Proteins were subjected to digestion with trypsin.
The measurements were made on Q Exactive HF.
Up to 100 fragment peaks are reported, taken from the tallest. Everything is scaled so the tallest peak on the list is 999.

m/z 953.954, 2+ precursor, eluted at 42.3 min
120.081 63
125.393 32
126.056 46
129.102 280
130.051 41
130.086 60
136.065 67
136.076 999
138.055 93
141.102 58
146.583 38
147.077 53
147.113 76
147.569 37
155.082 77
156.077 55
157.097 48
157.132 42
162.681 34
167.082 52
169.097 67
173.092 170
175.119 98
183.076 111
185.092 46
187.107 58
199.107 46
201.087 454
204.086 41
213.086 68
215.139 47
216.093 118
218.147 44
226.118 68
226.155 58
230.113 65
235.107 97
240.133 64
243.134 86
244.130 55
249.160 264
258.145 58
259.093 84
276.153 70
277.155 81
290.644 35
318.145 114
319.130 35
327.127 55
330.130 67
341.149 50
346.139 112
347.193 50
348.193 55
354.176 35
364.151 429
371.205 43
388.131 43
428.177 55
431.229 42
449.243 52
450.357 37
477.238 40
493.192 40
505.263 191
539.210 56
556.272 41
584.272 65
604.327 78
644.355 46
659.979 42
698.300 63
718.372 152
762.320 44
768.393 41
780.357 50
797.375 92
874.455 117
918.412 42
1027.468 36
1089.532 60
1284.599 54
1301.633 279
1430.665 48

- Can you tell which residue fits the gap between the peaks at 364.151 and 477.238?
  For a gap of 113.087, the match is leucine or isoleucine (L/I), with residue mass 113.084.

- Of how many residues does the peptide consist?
  Its length is 18 residues.

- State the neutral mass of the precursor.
  The expression (m/z − 1.00728) × 2 evaluates to 1905.893 Da.

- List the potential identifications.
  EAYIEPDNTGVNVSAAEK, probability 99%

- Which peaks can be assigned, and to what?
  129.102 → y1-18
130.086 → y1-17
136.076 → imm Y
147.113 → y1
157.097 → GV internal
169.097 → VS-18 internal
173.092 → a2
183.076 → b2-18
185.092 → PD-28 internal
187.107 → VS internal
201.087 → b2
213.086 → PD internal
215.139 → IE-28 internal
230.113 → SAA internal
235.107 → AY internal
243.134 → IE internal
249.160 → YI-28 internal
258.145 → y2-18
276.153 → y2
277.155 → YI internal
327.127 → PDN internal
346.139 → b3-18
347.193 → y3
348.193 → AYI internal
364.151 → b3
428.177 → PDNT internal
477.238 → b4
505.263 → y5
604.327 → y6
718.372 → y7
874.455 → y9
1089.532 → y11
1284.599 → y13-17
1301.633 → y13
1430.665 → y14

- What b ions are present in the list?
  b2, b3 and b4.